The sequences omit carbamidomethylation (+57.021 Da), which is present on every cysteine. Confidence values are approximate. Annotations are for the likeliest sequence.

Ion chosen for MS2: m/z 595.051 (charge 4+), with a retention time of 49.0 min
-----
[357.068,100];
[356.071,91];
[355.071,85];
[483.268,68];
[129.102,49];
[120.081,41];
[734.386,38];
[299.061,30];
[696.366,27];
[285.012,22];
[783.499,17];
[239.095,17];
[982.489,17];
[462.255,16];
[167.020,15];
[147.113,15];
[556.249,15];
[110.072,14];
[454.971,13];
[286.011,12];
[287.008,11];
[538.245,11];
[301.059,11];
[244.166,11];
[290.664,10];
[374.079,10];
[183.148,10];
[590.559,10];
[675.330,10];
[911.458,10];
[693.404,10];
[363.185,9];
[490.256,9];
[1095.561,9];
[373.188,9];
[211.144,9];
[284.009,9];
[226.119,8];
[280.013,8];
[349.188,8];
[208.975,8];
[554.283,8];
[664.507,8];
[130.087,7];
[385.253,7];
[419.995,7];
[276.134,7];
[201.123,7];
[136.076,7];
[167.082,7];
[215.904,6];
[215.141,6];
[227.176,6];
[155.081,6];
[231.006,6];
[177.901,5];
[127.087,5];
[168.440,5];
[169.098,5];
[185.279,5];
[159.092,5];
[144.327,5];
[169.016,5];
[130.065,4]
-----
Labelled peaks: 147.113 y1, 363.185 y3, 462.255 y4, 696.366 y6, 911.458 y8, 982.489 y9, 1095.561 y10, 734.386 y14^2, 556.249 b5, 129.102 y1-H2O, 130.087 y1-NH3, 167.082 b2-H2O, 538.245 b5-H2O, 590.559 p-H2O^4, 226.119 int. PGA, 276.134 int. GAF, 373.188 int. PGAF, 110.072 H immonium, 120.081 F immonium
Candidates: {"PSFHSPEKPGAFLAQSPHVSEK": "90%"}
Mods: none; Molecular formula: C108H161N29O32; Calculated mass: 2376.1862 Da; Explained intensity: 31%; Bond coverage: 9 of 21; Precursor neutral mass: 2376.175 Da; Order not shown by the fragments: P1-S5, P6-K8, P9-F12, Q15-S16, P17-H18, S20-E21

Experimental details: Source organism: Homo sapiens. Fragment ions were generated by HCD.